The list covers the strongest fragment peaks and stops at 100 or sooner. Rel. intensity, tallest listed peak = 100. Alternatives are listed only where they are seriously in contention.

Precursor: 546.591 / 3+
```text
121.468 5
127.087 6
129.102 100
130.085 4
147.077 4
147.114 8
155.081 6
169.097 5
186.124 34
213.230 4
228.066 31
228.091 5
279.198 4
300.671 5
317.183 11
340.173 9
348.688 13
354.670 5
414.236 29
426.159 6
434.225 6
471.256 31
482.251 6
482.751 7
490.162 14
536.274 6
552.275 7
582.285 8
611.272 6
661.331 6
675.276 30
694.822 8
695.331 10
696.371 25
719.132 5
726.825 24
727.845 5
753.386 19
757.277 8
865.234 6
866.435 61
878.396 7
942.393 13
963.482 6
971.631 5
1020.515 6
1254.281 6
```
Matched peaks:
127.09  GP-CO internal
129.10  y1-H2O
130.09  y1-NH3
147.11  y1
155.08  GP internal
169.10  b2-NH3
186.12  b2
317.18  y3
340.17  y7-NH3++
348.69  y7++
414.24  y4
471.26  y5
482.25  y10++
490.16  P[Oxidation]GDM[Oxidation]G internal
582.29  y6-NH3
675.28  b7
694.82  y15-CH4SO++
696.37  y7
726.83  y15++
753.39  y8
866.44  y9
878.40  b10-CH4SO
942.39  b10
963.48  y10
1020.52  y11
Call: GKP[Oxidation]GDM[Oxidation]GPP[Oxidation]GPQGPP[Oxidation]GK (70%)
Measured neutral mass: 1636.751 Da

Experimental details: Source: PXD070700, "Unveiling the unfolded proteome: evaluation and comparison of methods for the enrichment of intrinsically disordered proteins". The sample originates from Homo sapiens. Conditions of this sample: strain: MDA-MB-231; material: cells; health: breast adenocarcinoma; medium: DMEM with 10% fetal bovine serum; extract: perchloric acid extraction (5%). Proteolysis was carried out with trypsin. Instrument: Orbitrap Exploris 240, HCD.